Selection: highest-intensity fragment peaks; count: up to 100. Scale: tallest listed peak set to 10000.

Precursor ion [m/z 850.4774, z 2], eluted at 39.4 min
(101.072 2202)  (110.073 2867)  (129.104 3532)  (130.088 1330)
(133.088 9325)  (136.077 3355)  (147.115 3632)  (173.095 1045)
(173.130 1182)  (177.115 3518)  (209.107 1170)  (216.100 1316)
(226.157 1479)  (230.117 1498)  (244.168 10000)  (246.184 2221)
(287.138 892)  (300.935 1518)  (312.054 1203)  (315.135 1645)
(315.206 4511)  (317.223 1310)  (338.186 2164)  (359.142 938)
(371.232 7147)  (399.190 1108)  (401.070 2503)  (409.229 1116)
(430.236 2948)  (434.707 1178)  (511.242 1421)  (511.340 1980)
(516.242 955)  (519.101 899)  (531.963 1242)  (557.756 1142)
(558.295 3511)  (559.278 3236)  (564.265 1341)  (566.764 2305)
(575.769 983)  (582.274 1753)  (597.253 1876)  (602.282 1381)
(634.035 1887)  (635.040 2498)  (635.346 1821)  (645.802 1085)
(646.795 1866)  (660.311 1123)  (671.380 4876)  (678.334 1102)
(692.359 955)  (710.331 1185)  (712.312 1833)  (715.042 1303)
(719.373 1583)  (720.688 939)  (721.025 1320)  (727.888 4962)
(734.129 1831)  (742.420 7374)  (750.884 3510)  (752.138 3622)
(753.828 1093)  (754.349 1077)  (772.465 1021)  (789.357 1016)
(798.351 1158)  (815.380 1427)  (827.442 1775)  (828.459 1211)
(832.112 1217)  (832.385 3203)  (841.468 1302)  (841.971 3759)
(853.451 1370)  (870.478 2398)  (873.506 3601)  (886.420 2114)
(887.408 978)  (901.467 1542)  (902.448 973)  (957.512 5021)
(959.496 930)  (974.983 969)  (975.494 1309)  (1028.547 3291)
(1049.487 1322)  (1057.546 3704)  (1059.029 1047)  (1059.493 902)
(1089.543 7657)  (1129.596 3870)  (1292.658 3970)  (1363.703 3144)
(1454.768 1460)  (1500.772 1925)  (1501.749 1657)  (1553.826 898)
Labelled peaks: [(147.115, "y1+"), (246.184, "y2+"), (317.223, "y3+"), (827.442, "y9+"), (511.340, "b5+"), (772.465, "b7+"), (873.506, "b8+"), (635.346, "b13++"), (1454.768, "b15+"), (727.888, "b15++"), (1553.826, "b16+"), (129.104, "y1-H2O+"), (130.088, "y1-NH3+"), (719.373, "b15-NH3++"), (841.468, "precursor-H2O++"), (841.971, "precursor-NH3++")]
Suggested sequence: RGVVVFNTPGGNANAVK (very likely, 90%)
Mods: none
Chemical formula: C74H122N24O22
Theoretical neutral mass: 1698.9166 Da
Share of listed intensity explained: 16%
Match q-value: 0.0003
Measured neutral mass: 1698.940 Da
Order taken from the database: R1-V5, F6-N7, P9-A13

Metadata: Experimental condition: material: bacterial cells; medium: meat simulation medium; time: exponential growth phase. Peptides were produced with trypsin as the protease. Acquisition: HCD on Q Exactive HF-X.